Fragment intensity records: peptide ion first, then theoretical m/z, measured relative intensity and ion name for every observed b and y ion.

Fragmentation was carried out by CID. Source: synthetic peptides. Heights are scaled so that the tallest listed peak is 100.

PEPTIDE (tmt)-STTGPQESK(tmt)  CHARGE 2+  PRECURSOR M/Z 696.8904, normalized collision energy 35
317.202 26 b1
376.276 34 y1
418.250 32 b2
463.308 100 y2
519.298 50 b3
538.793 11 y8++
576.319 54 b4
592.350 42 y3
673.372 16 b5
720.409 4 y4
801.430 30 b6
817.462 84 y5
874.483 92 y6
930.473 74 b7
975.531 77 y7
1017.505 24 b8
1076.578 49 y8

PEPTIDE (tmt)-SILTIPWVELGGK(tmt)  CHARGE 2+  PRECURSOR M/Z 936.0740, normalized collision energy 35
317.202 3 b1
376.276 1 y1
430.286 7 b2
433.297 2 y2
490.319 6 y3
543.370 11 b3
603.403 8 y4
644.418 30 b4
732.445 7 y5
757.502 40 b5
831.514 4 y6
1017.593 3 y7
1040.634 2 b7
1114.646 100 y8
1139.703 3 b8
1227.730 9 y9
1268.745 3 b9
1328.778 10 y10
1381.829 2 b10
1441.862 6 y11
1554.946 2 y12

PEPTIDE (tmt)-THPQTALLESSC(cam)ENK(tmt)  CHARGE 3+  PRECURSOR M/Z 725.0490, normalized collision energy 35
376.276 5 y1
433.716 2 y5++
468.277 1 b2
489.782 4 b7++
490.319 5 y2
546.324 2 b8++
610.845 4 b9++
619.361 3 y3
654.837 3 y9++
693.388 100 b4
697.878 2 b11++
779.392 2 y4
842.414 3 b13++
866.424 2 y5
899.436 2 b14++
953.456 2 y6
1082.499 1 y7

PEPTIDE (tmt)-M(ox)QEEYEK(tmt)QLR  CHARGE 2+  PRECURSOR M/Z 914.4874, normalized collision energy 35
288.203 3 y2
377.206 4 b1
416.262 2 y3
505.264 2 b2
533.316 5 y6++
597.838 7 y7++
634.307 12 b3
706.860 1 b7++
726.388 26 y9++
763.349 21 b4
770.890 5 b8++
773.519 100 y4
827.432 33 b9++
902.562 12 y5
926.413 2 b5
1055.455 35 b6
1065.625 40 y6
1194.668 39 y7
1323.711 14 y8
1412.713 3 b7
1451.769 12 y9
1653.856 12 b9

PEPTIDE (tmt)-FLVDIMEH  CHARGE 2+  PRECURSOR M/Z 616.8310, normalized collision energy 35
285.119 8 y2
372.173 2 y6++
377.239 4 b1
416.160 10 y3
428.715 1 y7++
490.323 6 b2
529.244 35 y4
589.391 12 b3
644.271 3 y5
704.418 70 b4
743.339 2 y6
817.502 42 b5
856.423 3 y7
948.543 41 b6
1077.585 100 b7

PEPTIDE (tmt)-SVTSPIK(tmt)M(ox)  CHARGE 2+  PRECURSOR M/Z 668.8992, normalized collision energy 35
317.202 20 b1
367.228 2 y4++
416.271 34 b2
517.318 25 b3
523.311 15 y2
586.376 100 b7++
604.350 50 b4
701.403 2 b5
733.448 36 y4
814.487 17 b6
820.480 17 y5
921.528 32 y6
1020.596 9 y7
1171.745 1 b7

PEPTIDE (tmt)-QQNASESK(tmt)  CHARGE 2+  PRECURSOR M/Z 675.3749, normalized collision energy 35
358.229 62 b1
376.276 34 y1
463.308 100 y2
486.287 61 b2
592.350 18 y3
600.330 59 b3
679.382 3 y4
750.419 26 y5
758.399 15 b5
864.462 56 y6
887.442 69 b6
974.474 28 b7
992.521 56 y7

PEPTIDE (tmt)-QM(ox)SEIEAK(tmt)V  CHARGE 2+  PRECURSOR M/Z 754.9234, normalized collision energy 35
358.229 29 b1
475.344 21 y2
505.264 8 b2
546.381 59 y3
592.296 4 b3
675.424 27 y4
696.384 100 b8++
721.339 20 b4
788.508 29 y5
834.423 13 b5
917.551 9 y6
963.465 35 b6
1004.583 23 y7
1034.503 11 b7
1151.618 13 y8